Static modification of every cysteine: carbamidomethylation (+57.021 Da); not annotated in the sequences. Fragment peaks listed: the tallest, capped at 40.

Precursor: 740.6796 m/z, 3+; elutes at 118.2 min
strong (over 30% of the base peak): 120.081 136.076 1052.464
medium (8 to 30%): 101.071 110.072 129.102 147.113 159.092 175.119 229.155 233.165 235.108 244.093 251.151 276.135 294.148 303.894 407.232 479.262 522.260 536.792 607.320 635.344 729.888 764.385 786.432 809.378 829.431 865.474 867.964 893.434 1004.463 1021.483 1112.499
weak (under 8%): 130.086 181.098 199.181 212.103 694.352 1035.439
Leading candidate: HLLDQSDQDFQEELDLM[Oxidation]K [high, 99%]
Mods: oxidation on M17; Molecular formula: C94H146N24O36S; Theoretical neutral mass: 2219.0052 Da; Explained intensity: 67%; Observed mass: 2219.017 Da; Order not shown by the fragments: H1-L2, L3-D4, Q8-D9
Fragment assignments: 120.08 F immonium; 1052.46 b9; 110.07 H immonium; 809.38 b7; 893.43 y7; 479.26 b4; 607.32 b5; 147.11 y1; 764.39 y6; 522.26 y4; 101.07 Q immonium; 251.15 b2; 129.10 y1-H2O; 1004.46 y8-NH3; 635.34 y5; 829.43 y7-CH4SO; 1021.48 y8; 407.23 y3; 294.15 y2; 276.14 y2-H2O; 244.09 internal-DQ; 130.09 y1-NH3; 1035.44 b9-NH3; 694.35 b6

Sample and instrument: Biological source: Homo sapiens. Sample details: material: stimulated saliva; extract: LysC and trypsin digest; method: nano-LC C18 reversed phase, Q Exactive HF, top12 DDA HCD. The fragments were produced by HCD.